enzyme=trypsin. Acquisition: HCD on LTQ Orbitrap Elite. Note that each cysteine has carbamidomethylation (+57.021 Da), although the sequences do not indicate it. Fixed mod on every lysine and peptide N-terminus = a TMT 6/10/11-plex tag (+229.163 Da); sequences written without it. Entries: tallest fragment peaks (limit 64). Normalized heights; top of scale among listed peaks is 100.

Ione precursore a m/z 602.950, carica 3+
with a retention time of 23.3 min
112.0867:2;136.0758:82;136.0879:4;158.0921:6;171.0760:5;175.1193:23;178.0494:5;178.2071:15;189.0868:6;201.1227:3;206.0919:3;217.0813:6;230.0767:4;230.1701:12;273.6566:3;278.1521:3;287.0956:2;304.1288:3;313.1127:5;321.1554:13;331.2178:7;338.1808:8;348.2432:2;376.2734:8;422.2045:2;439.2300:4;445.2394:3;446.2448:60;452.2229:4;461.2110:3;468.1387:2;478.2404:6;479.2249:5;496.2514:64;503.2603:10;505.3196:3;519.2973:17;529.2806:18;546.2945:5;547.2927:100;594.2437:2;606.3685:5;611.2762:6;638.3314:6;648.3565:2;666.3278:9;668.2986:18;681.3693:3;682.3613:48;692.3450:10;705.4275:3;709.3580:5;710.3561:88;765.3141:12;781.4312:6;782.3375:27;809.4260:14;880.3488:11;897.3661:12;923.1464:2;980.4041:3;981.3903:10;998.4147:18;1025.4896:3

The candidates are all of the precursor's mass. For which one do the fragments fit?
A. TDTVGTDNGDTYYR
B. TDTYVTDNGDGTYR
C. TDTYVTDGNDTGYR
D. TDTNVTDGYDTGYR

B, namely TDTYVTDNGDGTYR.

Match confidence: 0.99
Annotation: 112.0867 Imm-R-NH3; 136.0758 Imm-Y; 158.0921 y1-NH3; 175.1193 y1; 189.0868 internal DT-CO; 201.1227 internal VT; 217.0813 internal DT; 230.0767 internal DN; 230.1701 whole tag; 321.1554 y2-NH3; 331.2178 b1; 338.1808 y2; 422.2045 y3-NH3; 439.2300 y3; 446.2448 b2; 478.2404 y4-H2O; 479.2249 y4-NH3; 496.2514 y4; 519.2973 a3; 529.2806 b3-H2O; 547.2927 b3; 594.2437 y5-NH3; 611.2762 y5; 668.2986 y6; 682.3613 a4; 692.3450 b4-H2O; 710.3561 b4; 765.3141 y7-NH3; 781.4312 a5; 782.3375 y7; 809.4260 b5; 880.3488 y8-NH3; 897.3661 y8; 980.4041 y9-H2O; 981.3903 y9-NH3; 998.4147 y9; 1025.4896 b7